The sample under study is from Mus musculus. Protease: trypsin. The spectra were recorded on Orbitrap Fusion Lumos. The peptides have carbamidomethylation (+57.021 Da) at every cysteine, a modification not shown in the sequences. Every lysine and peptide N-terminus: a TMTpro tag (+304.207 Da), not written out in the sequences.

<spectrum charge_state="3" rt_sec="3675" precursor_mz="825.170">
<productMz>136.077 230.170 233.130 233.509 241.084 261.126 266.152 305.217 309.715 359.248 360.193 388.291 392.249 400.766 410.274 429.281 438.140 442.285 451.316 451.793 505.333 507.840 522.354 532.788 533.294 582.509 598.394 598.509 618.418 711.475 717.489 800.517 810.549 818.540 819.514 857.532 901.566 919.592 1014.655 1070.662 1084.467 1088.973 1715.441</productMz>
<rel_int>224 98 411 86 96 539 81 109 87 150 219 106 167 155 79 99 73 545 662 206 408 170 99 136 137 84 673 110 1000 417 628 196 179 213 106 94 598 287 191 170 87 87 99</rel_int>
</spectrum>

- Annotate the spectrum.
  451.32  y1
598.39  y2
711.48  y3
810.55  y4
1070.66  y6
392.25  b1
505.33  b2
618.42  b3
717.49  b4
818.54  b5
919.59  b6
800.52  b5-H2O
901.57  b6-H2O
1014.66  b7-H2O
233.13  int PY-CO
261.13  int PY
360.19  int PYV
136.08  imm. Y
305.22  cleaved tag

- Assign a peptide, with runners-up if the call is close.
  SLIVTTILEEPYVLFK (99%)

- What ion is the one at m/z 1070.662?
  It is y6 at m/z 1070.662: the last 6 residues (PYVLFK), charge 1+.